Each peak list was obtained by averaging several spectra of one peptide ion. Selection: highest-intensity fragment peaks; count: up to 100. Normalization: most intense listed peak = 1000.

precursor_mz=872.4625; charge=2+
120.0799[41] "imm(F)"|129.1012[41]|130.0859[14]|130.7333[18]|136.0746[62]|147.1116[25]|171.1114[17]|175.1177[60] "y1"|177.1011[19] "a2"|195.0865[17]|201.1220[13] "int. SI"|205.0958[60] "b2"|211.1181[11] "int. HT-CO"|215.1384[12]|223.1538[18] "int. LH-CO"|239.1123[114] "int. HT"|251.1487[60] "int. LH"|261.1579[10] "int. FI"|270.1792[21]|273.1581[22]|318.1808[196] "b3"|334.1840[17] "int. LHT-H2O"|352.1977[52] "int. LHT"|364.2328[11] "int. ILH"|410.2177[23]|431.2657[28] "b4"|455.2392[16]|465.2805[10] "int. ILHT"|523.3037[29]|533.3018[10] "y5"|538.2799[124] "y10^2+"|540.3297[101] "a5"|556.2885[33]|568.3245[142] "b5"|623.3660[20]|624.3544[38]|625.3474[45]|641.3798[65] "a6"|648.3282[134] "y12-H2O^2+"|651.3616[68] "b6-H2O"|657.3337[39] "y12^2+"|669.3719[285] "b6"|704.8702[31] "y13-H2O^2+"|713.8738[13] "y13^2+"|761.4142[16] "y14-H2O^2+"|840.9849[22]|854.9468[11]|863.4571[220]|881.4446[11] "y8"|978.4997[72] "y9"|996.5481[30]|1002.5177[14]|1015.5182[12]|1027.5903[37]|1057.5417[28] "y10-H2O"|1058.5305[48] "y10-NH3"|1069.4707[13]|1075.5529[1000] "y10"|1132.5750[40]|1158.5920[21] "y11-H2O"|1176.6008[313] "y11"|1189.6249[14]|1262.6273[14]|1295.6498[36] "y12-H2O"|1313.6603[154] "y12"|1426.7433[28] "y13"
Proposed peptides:
1. GFILHTPPSNFASSIR (confidence 99%)
Chemical formula: C80H122N22O22
Protein's organism: Escherichia coli

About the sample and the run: organism=Escherichia coli. Frag. method: HCD.